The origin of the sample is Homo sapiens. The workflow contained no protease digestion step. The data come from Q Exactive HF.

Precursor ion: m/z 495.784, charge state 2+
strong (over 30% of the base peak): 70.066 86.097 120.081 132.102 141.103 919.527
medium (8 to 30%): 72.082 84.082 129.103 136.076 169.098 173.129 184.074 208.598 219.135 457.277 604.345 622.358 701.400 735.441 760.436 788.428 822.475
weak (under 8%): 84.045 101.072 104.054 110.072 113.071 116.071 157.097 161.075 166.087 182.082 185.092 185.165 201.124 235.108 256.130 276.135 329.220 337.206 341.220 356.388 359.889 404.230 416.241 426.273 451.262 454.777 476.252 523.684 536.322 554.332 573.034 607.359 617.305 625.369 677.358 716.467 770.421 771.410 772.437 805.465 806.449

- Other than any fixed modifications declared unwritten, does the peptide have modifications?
  No, there is none to report.

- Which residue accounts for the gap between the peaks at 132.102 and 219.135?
  The residue matching the gap of 87.033 is serine (S), residue mass 87.032.

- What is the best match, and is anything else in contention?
  * APSLKQFSL (confidence 99%)

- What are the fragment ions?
  immonium P	70.066
immonium Q-NH3	84.045
immonium K-NH3	84.082
immonium L/I	86.097
immonium Q	101.072
immonium F	120.081
y(1)+	132.102
a(2)+	141.103
int PS-CO	157.097
b(2)+	169.098
int PS	185.092
y(2)-H2O+	201.124
y(2)+	219.135
int FS	235.108
b(3)+	256.130
int QF	276.135
int SLK	329.220
int KQF	404.230
int PSLK	426.273
y(8)-H2O++	451.262
int SLKQ	457.277
y(4)-H2O+	476.252
int PSLKQ	554.332
y(5)-H2O+	604.345
b(6)-H2O+	607.359
y(5)+	622.358
b(6)+	625.369
int PSLKQF	701.400
y(6)+	735.441
b(7)+	772.437
y(7)+	822.475
y(8)+	919.527

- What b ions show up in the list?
  b2, b3, b6 and b7.

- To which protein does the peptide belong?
  Gamma-tubulin complex component 4 (TUBGCP4, Q9UGJ1), residues 251 to 259.

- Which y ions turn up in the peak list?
  y1, y2, y5, y6, y7 and y8.